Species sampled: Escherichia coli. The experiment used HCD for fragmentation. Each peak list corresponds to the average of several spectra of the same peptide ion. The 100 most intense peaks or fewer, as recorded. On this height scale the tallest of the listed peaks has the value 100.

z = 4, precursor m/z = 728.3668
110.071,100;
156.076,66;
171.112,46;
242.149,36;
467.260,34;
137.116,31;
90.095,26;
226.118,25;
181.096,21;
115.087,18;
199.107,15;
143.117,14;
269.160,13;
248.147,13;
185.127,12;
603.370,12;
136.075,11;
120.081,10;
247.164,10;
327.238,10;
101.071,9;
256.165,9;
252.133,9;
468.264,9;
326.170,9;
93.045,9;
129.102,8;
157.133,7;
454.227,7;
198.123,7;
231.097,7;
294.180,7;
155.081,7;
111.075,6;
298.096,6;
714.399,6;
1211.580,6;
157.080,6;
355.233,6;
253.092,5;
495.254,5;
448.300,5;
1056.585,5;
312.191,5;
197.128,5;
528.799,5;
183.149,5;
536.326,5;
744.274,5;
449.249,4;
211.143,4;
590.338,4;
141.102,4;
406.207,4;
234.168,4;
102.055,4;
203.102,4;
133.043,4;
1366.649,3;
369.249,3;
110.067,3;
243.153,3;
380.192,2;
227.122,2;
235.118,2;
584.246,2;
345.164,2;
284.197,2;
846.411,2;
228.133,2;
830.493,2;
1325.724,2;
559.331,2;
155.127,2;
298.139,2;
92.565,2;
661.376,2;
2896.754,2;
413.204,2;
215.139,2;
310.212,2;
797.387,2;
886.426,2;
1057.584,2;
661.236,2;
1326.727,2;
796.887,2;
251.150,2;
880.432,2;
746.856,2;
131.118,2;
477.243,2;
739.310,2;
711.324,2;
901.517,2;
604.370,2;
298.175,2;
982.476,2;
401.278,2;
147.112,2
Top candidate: VAALLC(+57.02)HDTFTHPQ(+0.98)PTAPEVQK(+0.98)PTLH (prob. 0.65); else VAALLC(+57.02)HDTFTHPQPTAPEVQ(+0.98)K(+0.98)PTLH (prob. 0.25)
The doubt is over which residue is modified.
Source protein: UPF0149 protein YgfB (ygfB, P0A8C4) | Position in protein: 167-192 | Taxon: Escherichia coli
Annotation under the best match: 101.071 (immonium Q); 102.055 (immonium E); 110.071 (immonium H); 111.075 (immonium H isotope); 120.081 (immonium F); 133.043 (immonium C(cam)); 143.117 (a2); 156.076 (y1); 157.080 (y1 isotope); 157.133 (internal-AL-CO); 171.112 (b2); 181.096 (internal-PT-H2O); 185.127 (internal-AL); 197.128 (internal-TL-H2O); 199.107 (internal-PT); 215.139 (internal-TL); 228.133 (internal-VQ); 235.118 (internal-HP); 242.149 (b3); 243.153 (b3 isotope); 251.150 (y2-H2O); 253.092 (internal-HD); 256.165 (internal-AAL); 269.160 (y2); 294.180 (internal-PTL-H2O); 298.096 (internal-C(+57.02)H); 298.139 (internal-APE); 312.191 (internal-PTL); 326.170 (internal-PEV); 327.238 (a4); 355.233 (b4); 369.249 (internal-AALL); 449.249 (y4-H2O); 454.227 (internal-PEVQ); 467.260 (y4); 468.264 (y4 isotope); 880.432 (b8); 1211.580 (b11-H2O); 1366.649 (b12)